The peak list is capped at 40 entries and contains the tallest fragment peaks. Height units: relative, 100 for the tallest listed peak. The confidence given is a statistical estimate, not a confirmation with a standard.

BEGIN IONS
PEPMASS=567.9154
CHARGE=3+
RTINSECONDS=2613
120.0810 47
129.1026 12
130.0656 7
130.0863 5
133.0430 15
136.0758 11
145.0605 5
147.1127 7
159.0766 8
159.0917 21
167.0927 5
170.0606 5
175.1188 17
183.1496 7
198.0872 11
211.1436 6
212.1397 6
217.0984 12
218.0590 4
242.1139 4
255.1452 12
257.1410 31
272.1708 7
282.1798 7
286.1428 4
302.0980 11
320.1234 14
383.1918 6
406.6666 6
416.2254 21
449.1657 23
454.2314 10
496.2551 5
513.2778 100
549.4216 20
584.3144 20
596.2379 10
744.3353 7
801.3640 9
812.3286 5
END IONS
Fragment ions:
- y1, 175.12
- y2, 272.17
- y4, 416.23
- y5, 513.28
- y5 2+, 257.14
- y6, 584.31
- y7, 744.34
- y8, 801.36
- b2, 320.12
- b3, 449.17
- b4, 596.24
- y2-NH3, 255.15
- y5-NH3, 496.26
- b6-H2O, 812.33
- int(GS), 145.06
- int(SA), 159.08
- int(GC[+57.0215]), 218.06
- int(PGS), 242.11
- Imm-F, 120.08
- Imm-C(cam), 133.04
Ranking:
1. [+57.0215]-FDEFFSAGC[+57.0215]APGSPR	0.55
2. FD[+57.0215]EFFSAGC[+57.0215]APGSPR	0.15
These differ only in where the modification sits.
Observed mass: 1700.724 Da

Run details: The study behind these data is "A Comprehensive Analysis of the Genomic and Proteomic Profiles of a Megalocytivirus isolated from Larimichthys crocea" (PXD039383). The analysed material came from Megalocytivirus sp. Sample conditions: strain: FD201807; material: supernatant of virus-infected cells; genome: OQ475017. Protease used: trypsin. The instrument was Q Exactive HF, and the fragmentation method was HCD.